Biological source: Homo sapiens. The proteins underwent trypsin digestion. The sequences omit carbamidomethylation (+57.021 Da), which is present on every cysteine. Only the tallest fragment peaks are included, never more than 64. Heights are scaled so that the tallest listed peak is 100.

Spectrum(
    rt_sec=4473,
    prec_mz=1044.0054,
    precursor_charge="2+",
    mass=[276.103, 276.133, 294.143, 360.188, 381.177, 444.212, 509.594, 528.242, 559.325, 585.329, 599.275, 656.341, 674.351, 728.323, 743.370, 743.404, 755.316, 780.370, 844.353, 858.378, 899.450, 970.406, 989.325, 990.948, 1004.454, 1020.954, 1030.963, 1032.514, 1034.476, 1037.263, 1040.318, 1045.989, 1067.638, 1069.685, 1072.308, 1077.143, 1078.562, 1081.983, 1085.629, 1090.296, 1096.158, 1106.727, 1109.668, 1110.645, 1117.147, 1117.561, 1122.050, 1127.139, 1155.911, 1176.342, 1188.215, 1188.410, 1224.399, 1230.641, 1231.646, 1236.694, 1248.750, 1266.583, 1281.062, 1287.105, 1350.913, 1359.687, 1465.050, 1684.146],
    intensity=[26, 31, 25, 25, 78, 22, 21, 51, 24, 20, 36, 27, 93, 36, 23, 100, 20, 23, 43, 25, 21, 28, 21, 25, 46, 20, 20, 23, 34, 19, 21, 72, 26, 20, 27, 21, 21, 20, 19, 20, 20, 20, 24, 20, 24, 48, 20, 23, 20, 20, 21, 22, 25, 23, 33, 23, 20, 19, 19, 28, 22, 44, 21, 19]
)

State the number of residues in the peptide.
18 residues.

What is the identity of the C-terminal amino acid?
F, phenylalanine.

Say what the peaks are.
{"276.133": "y2-18", "294.143": "y2", "381.177": "y3", "528.242": "y4", "599.275": "y5", "656.341": "b6-18", "674.351": "b6", "728.323": "y6", "743.370": "b7-18", "1004.454": "b9", "1117.561": "b10", "1230.641": "b11", "1231.646": "b11 13C", "1359.687": "b12"}

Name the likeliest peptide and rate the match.
NLSPYVSNELLEEAFSQF
Confidence in the match: confident
Close rivals: nothing close

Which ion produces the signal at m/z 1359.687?
The peak at m/z 1359.687 is b12: the first 12 residues (NLSPYVSNELLE), charge 1+.

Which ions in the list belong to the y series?
y2, y3, y4, y5 and y6.